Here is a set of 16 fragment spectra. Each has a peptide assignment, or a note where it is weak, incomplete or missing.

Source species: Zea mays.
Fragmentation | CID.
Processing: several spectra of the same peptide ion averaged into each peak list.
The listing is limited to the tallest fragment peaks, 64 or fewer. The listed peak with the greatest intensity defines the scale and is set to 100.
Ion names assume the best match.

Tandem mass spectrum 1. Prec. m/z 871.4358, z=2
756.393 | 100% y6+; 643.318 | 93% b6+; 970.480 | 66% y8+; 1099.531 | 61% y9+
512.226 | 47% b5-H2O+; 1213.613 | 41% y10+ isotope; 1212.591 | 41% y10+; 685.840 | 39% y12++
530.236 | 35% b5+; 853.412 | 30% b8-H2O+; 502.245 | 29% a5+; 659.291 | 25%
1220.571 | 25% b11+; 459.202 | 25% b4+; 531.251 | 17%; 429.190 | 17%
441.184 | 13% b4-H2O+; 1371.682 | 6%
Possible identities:
  EIESALEVDPHVFEK | very strong, 99%
Backbone bonds with an ion: 7 of 14 | Order not fixed by the main ion series: E1-E3, V8-D9, P10-H11, V12-K15

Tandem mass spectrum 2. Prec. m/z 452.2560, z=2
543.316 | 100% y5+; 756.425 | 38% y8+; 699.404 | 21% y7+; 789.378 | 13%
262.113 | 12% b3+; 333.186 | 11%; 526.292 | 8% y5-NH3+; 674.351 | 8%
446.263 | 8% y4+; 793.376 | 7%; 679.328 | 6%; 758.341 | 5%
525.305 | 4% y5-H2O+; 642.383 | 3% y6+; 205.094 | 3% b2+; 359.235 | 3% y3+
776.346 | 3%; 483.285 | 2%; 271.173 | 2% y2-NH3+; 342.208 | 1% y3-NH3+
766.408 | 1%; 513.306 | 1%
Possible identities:
  FGGVPSALR | very strong, 99%
Backbone bonds with an ion: 6 of 8 | Order not fixed by the main ion series: A7-R9

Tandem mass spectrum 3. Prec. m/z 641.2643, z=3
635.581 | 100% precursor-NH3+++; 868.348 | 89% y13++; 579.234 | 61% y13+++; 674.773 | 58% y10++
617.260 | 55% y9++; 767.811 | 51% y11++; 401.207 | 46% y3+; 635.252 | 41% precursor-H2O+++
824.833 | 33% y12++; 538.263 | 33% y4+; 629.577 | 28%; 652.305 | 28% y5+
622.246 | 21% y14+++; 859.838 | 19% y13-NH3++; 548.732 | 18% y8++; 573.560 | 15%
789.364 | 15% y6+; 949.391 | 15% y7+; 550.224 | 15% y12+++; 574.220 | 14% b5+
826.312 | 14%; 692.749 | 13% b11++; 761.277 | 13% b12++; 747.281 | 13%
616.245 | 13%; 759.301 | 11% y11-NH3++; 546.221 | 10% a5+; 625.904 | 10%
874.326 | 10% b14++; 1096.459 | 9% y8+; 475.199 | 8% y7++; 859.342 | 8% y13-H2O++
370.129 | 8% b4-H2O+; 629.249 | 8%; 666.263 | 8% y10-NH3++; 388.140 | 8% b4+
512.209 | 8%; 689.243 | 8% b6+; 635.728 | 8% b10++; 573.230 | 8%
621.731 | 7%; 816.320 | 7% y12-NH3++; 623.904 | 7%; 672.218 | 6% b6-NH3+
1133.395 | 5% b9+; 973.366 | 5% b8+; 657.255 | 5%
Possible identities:
  GESNWDHFC[Carbamidomethyl]HNHPER | very strong, 99%
Backbone bonds with an ion: 13 of 14 | Order not fixed by the main ion series: P13-E14

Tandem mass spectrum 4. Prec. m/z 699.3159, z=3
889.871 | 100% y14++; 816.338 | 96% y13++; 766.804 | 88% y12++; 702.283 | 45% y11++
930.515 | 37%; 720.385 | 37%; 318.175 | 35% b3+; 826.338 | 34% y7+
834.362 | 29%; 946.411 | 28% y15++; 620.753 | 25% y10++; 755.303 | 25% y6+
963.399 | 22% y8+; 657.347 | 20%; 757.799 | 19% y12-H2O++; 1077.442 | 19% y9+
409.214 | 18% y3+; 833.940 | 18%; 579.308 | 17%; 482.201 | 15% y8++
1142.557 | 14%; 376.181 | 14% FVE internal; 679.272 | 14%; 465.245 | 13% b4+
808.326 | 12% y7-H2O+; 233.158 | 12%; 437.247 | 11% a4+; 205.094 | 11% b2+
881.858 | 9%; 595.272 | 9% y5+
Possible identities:
  GFLFVEYYNHAC[Carbamidomethyl]ADYAR | very strong, 99%
Backbone bonds with an ion: 12 of 16 | Order not fixed by the main ion series: G1-F2, A13-D14, Y15-R17

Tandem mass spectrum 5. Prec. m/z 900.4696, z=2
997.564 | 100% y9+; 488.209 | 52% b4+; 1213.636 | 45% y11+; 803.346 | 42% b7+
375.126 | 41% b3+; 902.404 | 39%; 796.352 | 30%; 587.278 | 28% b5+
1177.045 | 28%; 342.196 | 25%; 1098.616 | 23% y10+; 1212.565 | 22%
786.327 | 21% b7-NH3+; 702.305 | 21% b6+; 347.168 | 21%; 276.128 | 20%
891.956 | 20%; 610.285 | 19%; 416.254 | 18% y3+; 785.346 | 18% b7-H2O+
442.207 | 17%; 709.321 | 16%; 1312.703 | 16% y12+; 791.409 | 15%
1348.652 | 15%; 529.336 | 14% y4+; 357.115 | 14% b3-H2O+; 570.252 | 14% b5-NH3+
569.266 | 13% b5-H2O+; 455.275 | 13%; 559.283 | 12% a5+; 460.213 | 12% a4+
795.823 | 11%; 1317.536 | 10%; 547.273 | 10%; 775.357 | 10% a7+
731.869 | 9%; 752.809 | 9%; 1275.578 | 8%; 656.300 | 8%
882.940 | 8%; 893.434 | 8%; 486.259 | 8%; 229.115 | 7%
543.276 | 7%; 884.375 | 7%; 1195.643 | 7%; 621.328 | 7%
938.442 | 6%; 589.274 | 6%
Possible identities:
  EMNLVDTPGTNVILQR | strong, 90%
Backbone bonds with an ion: 7 of 15 | Order not fixed by the main ion series: E1-N3, P8-V12, L14-R16

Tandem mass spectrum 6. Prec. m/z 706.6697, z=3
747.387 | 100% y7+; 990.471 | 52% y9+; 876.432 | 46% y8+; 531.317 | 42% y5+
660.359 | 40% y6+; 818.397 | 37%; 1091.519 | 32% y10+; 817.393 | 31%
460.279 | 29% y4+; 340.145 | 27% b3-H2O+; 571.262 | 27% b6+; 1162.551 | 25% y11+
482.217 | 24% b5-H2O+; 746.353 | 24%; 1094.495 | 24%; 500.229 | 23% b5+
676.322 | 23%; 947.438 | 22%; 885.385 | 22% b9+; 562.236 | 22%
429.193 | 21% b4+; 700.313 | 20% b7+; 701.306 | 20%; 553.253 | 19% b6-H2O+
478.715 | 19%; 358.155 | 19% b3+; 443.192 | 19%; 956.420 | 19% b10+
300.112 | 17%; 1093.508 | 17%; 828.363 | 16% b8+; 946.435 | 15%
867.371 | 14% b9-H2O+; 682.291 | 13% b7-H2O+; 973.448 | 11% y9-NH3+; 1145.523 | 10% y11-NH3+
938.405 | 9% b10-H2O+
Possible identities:
  EEVAAAEQGAATNESEAATLR | very strong, 99%
Backbone bonds with an ion: 15 of 20 | Order not fixed by the main ion series: E1-V3, A18-R21

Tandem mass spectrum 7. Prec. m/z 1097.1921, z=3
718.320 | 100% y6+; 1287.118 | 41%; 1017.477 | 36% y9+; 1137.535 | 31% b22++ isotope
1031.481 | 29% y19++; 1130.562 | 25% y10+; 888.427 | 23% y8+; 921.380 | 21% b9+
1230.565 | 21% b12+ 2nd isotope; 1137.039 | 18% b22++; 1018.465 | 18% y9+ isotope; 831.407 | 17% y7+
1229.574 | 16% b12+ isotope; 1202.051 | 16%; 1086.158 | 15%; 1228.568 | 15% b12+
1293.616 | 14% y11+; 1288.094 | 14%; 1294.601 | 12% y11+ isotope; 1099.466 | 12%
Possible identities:
  GM[Oxidation]GYGGRPEPPLPPDASSTLYIEGLPANC[Carbamidomethyl]TR | strong, 90%
Backbone bonds with an ion: 8 of 30 | Order not fixed by the main ion series: G1-E9, P10-L12, P13-L20, P26-R31

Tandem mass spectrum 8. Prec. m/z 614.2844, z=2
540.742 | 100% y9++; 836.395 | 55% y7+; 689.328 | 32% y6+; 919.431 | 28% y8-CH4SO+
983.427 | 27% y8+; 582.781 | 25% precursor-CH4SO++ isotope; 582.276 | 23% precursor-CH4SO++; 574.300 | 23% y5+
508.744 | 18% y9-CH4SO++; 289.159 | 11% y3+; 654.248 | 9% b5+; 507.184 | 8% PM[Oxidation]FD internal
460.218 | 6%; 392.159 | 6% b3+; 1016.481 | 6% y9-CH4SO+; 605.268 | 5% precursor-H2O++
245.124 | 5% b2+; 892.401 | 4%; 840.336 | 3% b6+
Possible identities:
  FPM[Oxidation]FDWVGGR | very strong, 99%
Backbone bonds with an ion: 7 of 9 | Order not fixed by the main ion series: G8-R10

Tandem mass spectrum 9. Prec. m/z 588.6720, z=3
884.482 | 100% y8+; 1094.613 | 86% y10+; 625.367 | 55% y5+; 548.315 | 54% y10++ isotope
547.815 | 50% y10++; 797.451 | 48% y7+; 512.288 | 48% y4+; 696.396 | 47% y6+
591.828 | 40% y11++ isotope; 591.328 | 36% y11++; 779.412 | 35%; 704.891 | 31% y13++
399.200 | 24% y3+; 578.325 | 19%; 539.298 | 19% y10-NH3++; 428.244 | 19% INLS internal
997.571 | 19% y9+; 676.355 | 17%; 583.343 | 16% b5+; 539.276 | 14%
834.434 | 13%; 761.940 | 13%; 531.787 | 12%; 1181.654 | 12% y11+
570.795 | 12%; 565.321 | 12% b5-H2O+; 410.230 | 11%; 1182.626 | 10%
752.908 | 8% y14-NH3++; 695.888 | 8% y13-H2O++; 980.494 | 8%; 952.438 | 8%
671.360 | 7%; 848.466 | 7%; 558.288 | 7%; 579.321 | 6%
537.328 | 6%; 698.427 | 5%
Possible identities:
  EIINLSPLSTAIISHR | very strong, 99%
Backbone bonds with an ion: 10 of 15 | Order not fixed by the main ion series: E1-I3, N4-L5, S14-R16

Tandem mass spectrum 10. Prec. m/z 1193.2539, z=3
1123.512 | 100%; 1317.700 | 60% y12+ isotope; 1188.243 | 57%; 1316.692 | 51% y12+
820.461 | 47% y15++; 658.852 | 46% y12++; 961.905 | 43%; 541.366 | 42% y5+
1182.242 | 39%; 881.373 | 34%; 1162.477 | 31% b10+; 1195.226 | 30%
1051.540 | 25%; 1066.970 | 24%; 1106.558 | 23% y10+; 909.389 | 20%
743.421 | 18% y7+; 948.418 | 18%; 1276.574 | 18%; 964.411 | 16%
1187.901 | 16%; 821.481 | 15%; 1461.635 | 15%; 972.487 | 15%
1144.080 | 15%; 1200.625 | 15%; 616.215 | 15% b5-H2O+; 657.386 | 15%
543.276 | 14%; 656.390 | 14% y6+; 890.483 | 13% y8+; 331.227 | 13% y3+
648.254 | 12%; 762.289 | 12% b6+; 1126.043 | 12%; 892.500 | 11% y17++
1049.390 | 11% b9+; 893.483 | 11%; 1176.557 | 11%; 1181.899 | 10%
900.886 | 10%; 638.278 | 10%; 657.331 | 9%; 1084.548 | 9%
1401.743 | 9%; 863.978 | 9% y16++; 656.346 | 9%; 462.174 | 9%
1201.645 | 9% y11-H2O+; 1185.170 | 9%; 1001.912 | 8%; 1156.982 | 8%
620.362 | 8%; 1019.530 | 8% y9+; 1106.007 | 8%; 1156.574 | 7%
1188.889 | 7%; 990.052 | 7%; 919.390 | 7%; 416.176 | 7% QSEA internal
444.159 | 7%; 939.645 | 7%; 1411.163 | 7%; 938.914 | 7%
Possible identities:
  EPDYEQSEAILW[Oxidation]ESTGSPLIPLSEFSDPIIAK | strong, 90%
Backbone bonds with an ion: 14 of 31 | Order not fixed by the main ion series: E1-Q6, S7-A9, L11-T15, P18-I20, P21-L22, P28-I29, I30-K32

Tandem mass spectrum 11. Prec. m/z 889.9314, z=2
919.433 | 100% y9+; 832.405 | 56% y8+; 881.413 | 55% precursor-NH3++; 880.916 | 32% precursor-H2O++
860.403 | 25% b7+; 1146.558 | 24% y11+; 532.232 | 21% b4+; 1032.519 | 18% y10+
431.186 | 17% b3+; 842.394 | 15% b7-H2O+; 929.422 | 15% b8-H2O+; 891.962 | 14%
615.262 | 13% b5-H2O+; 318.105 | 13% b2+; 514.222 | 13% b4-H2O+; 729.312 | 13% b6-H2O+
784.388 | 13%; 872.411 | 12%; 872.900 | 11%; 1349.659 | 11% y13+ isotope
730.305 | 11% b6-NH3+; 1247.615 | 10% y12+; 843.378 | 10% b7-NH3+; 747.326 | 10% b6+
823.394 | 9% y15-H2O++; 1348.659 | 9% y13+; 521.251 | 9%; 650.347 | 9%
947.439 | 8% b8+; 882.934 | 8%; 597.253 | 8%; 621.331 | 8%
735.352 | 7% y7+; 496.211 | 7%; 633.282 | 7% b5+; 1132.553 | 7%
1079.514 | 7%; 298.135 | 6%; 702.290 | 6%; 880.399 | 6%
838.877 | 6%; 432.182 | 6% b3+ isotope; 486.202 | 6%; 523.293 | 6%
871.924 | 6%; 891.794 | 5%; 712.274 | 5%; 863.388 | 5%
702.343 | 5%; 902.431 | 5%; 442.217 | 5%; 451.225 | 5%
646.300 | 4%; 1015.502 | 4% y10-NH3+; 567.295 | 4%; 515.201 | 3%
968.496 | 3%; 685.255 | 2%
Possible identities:
  DW[Oxidation]LTTNISPDVASSTR | very strong, 99%
Backbone bonds with an ion: 8 of 15 | Order not fixed by the main ion series: D1-W2, D10-R16

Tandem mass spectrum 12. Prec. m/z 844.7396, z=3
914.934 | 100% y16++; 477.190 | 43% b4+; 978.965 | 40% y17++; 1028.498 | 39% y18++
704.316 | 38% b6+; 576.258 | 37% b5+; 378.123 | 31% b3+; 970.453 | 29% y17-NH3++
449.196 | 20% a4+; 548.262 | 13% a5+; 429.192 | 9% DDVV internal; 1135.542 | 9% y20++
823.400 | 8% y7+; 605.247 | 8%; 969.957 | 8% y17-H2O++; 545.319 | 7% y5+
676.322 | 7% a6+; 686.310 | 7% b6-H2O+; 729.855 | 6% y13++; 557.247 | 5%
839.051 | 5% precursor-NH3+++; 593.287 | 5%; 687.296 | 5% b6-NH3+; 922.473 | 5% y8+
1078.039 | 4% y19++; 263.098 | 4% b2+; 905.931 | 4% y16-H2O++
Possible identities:
  FDDVVQPSWANDHVVYDGDLLK | strong, 90%
Backbone bonds with an ion: 9 of 21 | Order not fixed by the main ion series: F1-D2, P7-W9, A10-V14, Y16-D17, G18-K22

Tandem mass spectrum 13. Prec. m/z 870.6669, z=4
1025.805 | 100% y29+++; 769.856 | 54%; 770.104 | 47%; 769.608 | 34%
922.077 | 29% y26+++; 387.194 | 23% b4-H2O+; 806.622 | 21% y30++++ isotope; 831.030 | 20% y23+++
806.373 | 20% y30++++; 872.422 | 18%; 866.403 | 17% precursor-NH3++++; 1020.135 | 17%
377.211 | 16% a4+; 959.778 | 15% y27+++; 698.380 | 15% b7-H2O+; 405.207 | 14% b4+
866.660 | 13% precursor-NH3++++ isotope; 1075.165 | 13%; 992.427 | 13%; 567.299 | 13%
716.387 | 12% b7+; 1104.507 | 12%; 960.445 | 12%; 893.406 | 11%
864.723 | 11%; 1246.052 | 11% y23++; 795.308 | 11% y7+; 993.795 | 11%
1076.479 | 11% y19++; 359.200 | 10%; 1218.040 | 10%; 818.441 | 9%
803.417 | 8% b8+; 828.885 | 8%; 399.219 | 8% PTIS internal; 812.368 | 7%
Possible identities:
  GLSFPTISSVGPNAAVIHYKPEASTC[Carbamidomethyl]SEMDADK | weak, 60%

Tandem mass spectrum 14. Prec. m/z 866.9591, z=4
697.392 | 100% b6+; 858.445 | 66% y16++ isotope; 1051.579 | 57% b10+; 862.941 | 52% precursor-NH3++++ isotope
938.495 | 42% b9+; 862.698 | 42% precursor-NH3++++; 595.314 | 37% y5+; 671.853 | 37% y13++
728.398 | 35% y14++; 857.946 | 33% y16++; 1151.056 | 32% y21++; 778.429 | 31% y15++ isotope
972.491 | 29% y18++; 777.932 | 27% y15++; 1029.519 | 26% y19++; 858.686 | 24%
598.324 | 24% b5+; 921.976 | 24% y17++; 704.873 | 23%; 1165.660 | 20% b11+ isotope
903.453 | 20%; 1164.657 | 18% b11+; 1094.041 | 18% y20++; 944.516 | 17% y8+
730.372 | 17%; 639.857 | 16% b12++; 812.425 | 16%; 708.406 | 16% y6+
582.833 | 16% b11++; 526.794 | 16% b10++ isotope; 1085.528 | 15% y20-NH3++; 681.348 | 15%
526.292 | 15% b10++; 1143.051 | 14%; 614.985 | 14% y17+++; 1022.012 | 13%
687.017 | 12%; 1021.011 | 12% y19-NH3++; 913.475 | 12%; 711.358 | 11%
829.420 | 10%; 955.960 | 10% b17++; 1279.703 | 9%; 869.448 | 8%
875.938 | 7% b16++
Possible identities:
  FSLHLVPSGILNENTQC[Carbamidomethyl]VIGNGAVVHLPGFFK | very strong, 99%
Backbone bonds with an ion: 16 of 31 | Order not fixed by the main ion series: F1-L5, P7-G9, G20-V24, V25-H26, P28-K32

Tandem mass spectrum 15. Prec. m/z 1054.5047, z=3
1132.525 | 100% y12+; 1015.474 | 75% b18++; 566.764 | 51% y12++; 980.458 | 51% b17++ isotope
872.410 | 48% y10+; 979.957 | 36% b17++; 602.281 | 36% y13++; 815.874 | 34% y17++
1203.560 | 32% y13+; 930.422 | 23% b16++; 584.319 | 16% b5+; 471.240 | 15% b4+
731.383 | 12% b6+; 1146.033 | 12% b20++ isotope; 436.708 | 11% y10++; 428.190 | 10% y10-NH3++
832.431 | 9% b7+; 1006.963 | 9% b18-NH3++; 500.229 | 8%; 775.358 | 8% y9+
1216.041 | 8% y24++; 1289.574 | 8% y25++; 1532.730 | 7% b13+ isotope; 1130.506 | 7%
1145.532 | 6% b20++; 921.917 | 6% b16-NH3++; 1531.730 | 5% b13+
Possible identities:
  ELDILFTAETHNFPC[Carbamidomethyl]AVAPYPGAETGAGGR | strong, 90%
Backbone bonds with an ion: 10 of 29 | Order not fixed by the main ion series: E1-I4, A8-F13, P14-A16, P19-Y20, G22-R30

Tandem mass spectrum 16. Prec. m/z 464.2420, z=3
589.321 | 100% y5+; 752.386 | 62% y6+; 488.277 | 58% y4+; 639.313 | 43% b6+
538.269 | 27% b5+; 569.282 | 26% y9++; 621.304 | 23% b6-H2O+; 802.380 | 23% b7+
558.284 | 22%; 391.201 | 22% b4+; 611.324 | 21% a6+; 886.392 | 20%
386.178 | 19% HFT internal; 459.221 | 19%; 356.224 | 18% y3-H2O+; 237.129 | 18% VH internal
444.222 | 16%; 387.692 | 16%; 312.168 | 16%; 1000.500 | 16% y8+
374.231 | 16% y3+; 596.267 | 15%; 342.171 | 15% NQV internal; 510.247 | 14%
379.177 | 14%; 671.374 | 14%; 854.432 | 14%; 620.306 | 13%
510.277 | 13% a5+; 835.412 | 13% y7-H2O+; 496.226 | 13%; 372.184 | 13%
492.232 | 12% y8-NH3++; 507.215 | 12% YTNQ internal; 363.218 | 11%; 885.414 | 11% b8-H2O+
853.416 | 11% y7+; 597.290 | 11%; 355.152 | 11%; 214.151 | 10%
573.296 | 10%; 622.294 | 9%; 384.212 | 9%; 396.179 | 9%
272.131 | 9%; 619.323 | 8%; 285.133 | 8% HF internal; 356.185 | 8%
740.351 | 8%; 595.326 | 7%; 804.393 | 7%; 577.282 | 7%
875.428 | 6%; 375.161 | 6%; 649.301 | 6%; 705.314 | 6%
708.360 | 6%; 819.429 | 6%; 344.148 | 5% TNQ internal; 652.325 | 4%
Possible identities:
  GPVHFTYTNQVK | very strong, 99%
Backbone bonds with an ion: 7 of 11 | Order not fixed by the main ion series: G1-V3, Q10-K12